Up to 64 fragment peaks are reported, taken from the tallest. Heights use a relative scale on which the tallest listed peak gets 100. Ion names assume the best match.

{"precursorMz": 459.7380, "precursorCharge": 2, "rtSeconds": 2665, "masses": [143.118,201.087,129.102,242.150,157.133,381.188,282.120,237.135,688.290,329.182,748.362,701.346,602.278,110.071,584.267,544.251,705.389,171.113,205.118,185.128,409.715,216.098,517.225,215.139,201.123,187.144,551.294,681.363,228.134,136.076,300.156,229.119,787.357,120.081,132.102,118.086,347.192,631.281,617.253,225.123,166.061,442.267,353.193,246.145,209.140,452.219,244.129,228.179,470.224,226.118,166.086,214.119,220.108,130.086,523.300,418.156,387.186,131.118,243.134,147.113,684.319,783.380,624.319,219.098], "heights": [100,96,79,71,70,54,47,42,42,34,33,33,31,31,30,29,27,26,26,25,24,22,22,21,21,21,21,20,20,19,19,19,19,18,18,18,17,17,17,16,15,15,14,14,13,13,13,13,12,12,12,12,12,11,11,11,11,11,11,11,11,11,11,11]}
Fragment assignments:
| m/z | ion |
|---|---|
| 110.071 | imm H |
| 118.086 | y1+ |
| 136.076 | imm Y |
| 143.118 | a2+ |
| 171.113 | b2+ |
| 205.118 | y2+ |
| 228.134 | b3+ |
| 523.300 | a6+ |
| 551.294 | b6+ |
| 748.362 | y7+ |
| 783.380 | b8-H2O+ |
Plausible peptides:
#1 AVGSHVYSV | confident, 99%
Chemical formula: C41H63N11O13
Precursor error: +0.8 ppm
Intensity explained: 20%
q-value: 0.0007
Protein: Phosphoglucomutase-like protein 5 (PGM5, Q15124)
Position in protein: 465-473
Organism: Homo sapiens
Precursor neutral mass: 917.461 Da
Residues the ladder does not order: A1-V2, S4-V6

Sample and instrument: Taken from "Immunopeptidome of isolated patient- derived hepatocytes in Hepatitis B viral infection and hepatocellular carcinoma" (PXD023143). The analysed material came from Homo sapiens. HLA-I immunoprecipitation from isolated hepatocytes; peptides eluted with 0.15% TFA, 10 kDa filtered, C18/HLB desalted; nanoLC (50 cm C18, 2 h gradient) on Orbitrap Fusion Lumos, positive mode, DDA with HCD fragmentation. Experimental condition: extract: HLA-I bound peptides (immunoprecipitation). No protease digestion was performed before the peptides were measured. The spectra come from Orbitrap Fusion Lumos, and fragmentation was by HCD.